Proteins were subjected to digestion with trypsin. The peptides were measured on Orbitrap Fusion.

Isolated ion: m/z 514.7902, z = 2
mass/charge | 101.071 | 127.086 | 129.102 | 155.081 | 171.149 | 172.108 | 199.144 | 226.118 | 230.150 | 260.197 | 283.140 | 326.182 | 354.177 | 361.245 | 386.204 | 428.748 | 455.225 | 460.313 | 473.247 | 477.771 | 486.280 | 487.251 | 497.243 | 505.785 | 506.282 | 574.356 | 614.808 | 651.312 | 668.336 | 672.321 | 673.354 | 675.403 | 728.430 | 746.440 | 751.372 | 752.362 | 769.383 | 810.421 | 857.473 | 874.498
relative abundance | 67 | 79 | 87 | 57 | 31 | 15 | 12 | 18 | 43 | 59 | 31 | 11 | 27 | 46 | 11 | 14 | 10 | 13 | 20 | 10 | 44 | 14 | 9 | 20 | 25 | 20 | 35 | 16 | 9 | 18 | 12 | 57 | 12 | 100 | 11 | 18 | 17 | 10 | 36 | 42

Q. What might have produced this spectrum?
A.
- GPQATNVTKL (prob. 99%)

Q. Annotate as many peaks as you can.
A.
m/z 101.071: imm Q
m/z 127.086: a_2
m/z 155.081: b_2
m/z 226.118: int. PQ
m/z 230.150: int. TK
m/z 260.197: y_2
m/z 283.140: b_3
m/z 326.182: a_4
m/z 354.177: b_4
m/z 361.245: y_3
m/z 386.204: int. ATNV
m/z 428.748: y_8-H2O^2
m/z 455.225: b_5
m/z 460.313: y_4
m/z 477.771: y_9-NH3^2
m/z 486.280: y_9^2
m/z 505.785: parent-H2O^2
m/z 506.282: parent-NH3^2
m/z 574.356: y_5
m/z 651.312: b_7-NH3
m/z 668.336: b_7
m/z 675.403: y_6
m/z 728.430: y_7-H2O
m/z 746.440: y_7
m/z 751.372: b_8-H2O
m/z 752.362: b_8-NH3
m/z 769.383: b_8
m/z 857.473: y_8-NH3
m/z 874.498: y_8

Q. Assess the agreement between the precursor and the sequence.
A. The theoretical m/z is 514.7904, which gives an error of -0.4 ppm.

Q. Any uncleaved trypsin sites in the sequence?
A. Yes; the enzyme missed 1, after K9.

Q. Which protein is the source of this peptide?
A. Cold-shock DNA-binding domain protein (CLOSTASPAR_04399, C0D553, [Clostridium] asparagiforme), residues 56 to 65.

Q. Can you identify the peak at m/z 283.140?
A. m/z 283.140, ion b_3, the first 3 residues (GPQ), charge 1+.